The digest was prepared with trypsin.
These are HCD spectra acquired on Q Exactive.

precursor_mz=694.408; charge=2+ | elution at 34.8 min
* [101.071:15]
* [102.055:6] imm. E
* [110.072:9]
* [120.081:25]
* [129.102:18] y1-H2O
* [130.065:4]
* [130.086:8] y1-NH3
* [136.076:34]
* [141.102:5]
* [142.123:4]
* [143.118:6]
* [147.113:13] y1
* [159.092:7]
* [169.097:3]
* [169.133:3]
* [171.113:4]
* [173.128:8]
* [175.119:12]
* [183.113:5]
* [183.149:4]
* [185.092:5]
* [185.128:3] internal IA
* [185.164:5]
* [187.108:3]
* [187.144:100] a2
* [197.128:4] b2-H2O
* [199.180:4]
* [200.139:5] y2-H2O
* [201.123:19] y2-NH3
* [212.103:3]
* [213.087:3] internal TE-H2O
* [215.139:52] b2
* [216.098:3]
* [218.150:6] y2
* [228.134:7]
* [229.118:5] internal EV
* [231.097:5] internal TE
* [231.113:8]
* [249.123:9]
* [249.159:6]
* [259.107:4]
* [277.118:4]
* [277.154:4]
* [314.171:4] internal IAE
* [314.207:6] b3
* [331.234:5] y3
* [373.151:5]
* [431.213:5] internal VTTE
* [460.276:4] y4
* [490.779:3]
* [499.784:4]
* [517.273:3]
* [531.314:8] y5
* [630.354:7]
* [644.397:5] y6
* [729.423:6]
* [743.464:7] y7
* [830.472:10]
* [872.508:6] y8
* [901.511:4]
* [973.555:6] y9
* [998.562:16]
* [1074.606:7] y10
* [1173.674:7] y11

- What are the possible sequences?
  TIVTTEVIAEIAK
Confidence in the match: high, 99%
Probably mixed in: EFNPATVINLDR, charge 2, m/z 694.87; its peaks: 175.119 (y1), 277.118 (b2), 517.273 (y4), 630.354 (y5), 729.423 (y6), 830.472 (y7), 901.511 (y8), 998.562 (y9)